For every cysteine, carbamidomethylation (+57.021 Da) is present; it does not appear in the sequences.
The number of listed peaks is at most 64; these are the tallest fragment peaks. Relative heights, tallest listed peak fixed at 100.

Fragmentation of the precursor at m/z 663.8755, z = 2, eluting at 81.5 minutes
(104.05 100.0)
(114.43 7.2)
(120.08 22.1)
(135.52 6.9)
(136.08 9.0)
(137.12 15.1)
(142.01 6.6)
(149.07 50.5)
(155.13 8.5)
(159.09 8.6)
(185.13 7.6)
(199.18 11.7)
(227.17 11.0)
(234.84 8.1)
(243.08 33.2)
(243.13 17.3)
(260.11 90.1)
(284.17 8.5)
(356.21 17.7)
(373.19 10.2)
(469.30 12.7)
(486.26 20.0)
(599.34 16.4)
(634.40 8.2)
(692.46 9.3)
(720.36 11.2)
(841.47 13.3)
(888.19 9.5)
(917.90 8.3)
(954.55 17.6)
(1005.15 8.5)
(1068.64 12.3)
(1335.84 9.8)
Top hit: MQLLEIITTEK[+8.0142]
Match probability: 99%
Alternatives: n/a
Mods: a heavy SILAC label on K11 | Formula: C52[13C]6H103N11[15N]2O19S | Monoisotopic mass: 1325.7356 Da | Precursor mass error: +0.6 ppm | Share of listed intensity explained: 64% | Protein match: Trifunctional enzyme subunit alpha, mitochondrial (HADHA, P40939) | Residues: 506-516 | Precursor neutral mass: 1325.736 Da | Residues the ladder does not order: M1-Q2, E5-I6
Marked peaks: 104.05 imm M; 137.12 y1-H2O; 155.13 y1; 199.18 LL-CO internal; 227.17 LL internal; 243.08 b2-NH3; 243.13 LE internal; 260.11 b2; 284.17 y2; 356.21 LLE internal; 373.19 b3; 486.26 y4; 599.34 y5; 841.47 y7; 954.55 y8

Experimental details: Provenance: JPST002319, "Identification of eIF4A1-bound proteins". Species sampled: Homo sapiens. Recorded for this sample: strain: HEK293; material: cells; extract: streptavidin pulldown; silac mix: light naive cells vs heavy SBP-tagged eIF4A1-expressing cells. Proteolysis: trypsin. Source instrument: Q Exactive.